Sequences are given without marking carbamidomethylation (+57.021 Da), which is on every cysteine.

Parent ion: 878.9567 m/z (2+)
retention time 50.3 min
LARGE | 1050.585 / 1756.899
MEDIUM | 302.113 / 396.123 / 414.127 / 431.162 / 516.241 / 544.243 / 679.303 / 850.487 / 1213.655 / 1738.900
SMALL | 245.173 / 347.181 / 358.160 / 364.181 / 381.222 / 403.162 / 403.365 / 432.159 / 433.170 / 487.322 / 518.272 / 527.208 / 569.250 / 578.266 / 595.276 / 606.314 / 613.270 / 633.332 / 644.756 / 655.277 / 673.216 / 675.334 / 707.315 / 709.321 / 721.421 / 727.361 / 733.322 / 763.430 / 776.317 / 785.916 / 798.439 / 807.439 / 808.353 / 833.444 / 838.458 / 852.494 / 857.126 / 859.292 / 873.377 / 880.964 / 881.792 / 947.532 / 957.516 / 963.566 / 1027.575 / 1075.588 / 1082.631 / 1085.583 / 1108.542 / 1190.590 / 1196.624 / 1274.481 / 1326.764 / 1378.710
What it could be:
1) WDEIYSLENLIHPK, probability 0.99
Calculated mass: 1755.8832 Da
Precursor error: +8.9 ppm
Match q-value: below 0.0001
Observed mass: 1755.899 Da
Residues the ladder does not order: E8-I11, H12-K14
What each peak is: {"y3": 381.222, "y7": 850.487, "y8": 963.566, "y9": 1050.585, "y10": 1213.655, "y11": 1326.764, "y13^2+": 785.916, "b2": 302.113, "b3": 431.162, "b4": 544.243, "b5": 707.315, "y7-NH3": 833.444, "y10-NH3": 1196.624, "b6-H2O": 776.317, "a3": 403.162, "precursor": 1756.899, "int DEI": 358.160}

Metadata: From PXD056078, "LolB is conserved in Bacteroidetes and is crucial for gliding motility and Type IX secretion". This one is from Flavobacterium johnsoniae. The protein sample was treated with trypsin for digestion. The spectra were recorded on timsTOF Pro.